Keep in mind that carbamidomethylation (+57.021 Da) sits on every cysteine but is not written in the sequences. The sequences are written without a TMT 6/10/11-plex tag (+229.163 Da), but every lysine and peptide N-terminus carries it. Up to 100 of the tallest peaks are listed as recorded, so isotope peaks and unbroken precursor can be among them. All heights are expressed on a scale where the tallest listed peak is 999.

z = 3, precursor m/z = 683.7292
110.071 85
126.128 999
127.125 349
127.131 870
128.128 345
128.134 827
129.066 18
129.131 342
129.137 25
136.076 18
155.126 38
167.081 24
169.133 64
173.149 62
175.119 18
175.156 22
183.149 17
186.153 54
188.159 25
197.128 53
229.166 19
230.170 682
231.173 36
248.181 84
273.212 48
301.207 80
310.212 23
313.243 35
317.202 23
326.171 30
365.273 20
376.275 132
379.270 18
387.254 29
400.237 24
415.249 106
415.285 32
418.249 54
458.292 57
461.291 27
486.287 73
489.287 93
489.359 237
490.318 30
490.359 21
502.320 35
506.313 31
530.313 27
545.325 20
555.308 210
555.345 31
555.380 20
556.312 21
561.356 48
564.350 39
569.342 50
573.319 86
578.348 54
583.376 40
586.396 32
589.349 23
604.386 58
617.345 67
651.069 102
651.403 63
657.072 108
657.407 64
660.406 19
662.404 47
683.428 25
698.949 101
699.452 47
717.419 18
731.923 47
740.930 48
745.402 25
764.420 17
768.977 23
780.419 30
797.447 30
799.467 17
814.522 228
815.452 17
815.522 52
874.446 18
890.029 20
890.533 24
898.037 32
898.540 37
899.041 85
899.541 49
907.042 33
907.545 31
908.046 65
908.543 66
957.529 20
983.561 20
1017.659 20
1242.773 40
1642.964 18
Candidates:
1) ANAS(ph)PQKPLDLK 99%
Modifications: phosphorylation on S4; Chemical formula: C80[13C]12H157N19[15N]3O27P; Calculated monoisotopic mass: 2048.1640 Da; Mass error: +0.9 ppm; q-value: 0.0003; Order not fixed by the main ion series: P5-Q6, P8-L9
Fragment matches: 126.128 (tag reporter), 127.125 (tag reporter), 127.131 (tag reporter), 128.128 (tag reporter), 128.134 (tag reporter), 129.131 (tag reporter), 129.137 (tag reporter), 230.170 (intact tag), 231.173 (intact tag 13C), 273.212 (a1), 301.207 (b1), 326.171 (internal PLD), 376.275 (y1), 387.254 (a2), 415.249 (b2), 458.292 (a3), 486.287 (b3), 489.359 (y2), 490.359 (y2 13C), 555.308 (b4-H3PO4), 556.312 (b4-H3PO4 13C), 569.342 (b7-H3PO4 2+), 583.376 (internal PQK), 586.396 (y6 2+), 604.386 (y3), 651.069 (precursor-H3PO4 3+), 651.403 (precursor-H3PO4 3+ 13C), 683.428 (internal KPLD), 698.949 (y8 2+), 699.452 (y8 2+ 13C), 731.923 (b10-H3PO4 2+), 768.977 (y10-H3PO4 2+), 780.419 (b6-H3PO4), 814.522 (y5), 815.522 (y5 13C), 908.543 (internal PQKPLD)

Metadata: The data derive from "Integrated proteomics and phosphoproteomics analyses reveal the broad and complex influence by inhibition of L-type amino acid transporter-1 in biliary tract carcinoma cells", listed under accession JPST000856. The sample under study is from Homo sapiens. Conditions of this sample: strain: HuCCT1; material: biliary tract cancer cells; extract: IMAC phosphopeptide enrichment. Cleavage enzyme: trypsin. Analysis was carried out on Q Exactive.